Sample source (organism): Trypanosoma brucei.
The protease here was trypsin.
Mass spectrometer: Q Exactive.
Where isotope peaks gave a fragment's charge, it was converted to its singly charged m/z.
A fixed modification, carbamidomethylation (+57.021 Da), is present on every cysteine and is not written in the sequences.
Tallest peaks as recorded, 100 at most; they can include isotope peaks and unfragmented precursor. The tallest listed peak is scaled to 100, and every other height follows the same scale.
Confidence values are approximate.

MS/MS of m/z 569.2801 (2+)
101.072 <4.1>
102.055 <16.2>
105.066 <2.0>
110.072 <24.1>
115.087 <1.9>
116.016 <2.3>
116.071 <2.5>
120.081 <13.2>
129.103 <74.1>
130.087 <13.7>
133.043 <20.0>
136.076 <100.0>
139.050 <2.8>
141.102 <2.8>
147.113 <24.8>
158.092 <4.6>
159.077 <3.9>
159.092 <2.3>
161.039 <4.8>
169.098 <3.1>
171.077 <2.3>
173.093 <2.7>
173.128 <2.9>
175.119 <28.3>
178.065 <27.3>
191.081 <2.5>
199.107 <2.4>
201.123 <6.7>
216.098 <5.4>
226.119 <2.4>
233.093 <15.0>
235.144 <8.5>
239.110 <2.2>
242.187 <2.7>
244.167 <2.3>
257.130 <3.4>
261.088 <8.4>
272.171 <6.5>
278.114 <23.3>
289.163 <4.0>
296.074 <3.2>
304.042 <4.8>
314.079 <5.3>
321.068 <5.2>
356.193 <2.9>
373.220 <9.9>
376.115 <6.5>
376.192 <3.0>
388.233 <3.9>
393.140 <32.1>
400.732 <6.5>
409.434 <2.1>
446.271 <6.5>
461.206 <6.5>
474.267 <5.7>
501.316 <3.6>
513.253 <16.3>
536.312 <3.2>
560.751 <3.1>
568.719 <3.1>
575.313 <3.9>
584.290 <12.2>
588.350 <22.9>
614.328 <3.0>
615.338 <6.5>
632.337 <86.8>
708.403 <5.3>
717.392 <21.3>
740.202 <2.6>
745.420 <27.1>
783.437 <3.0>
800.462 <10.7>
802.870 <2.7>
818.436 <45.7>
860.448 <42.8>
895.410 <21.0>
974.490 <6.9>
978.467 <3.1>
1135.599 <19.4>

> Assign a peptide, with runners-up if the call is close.
1) YNDLGTTPTR (prob. 0.99)

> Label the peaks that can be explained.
[(136.076, "immonium Y"), (158.092, "y(1)-NH3"), (159.077, "int GT"), (175.119, "y(1)"), (199.107, "int TP"), (261.088, "b(2)-NH3"), (278.114, "b(2)"), (356.193, "y(3)-NH3"), (373.220, "y(3)"), (376.115, "b(3)-NH3"), (393.140, "b(3)"), (474.267, "y(4)"), (575.313, "y(5)"), (614.328, "y(6)-H2O"), (632.337, "y(6)"), (745.420, "y(7)"), (860.448, "y(8)"), (974.490, "y(9)")]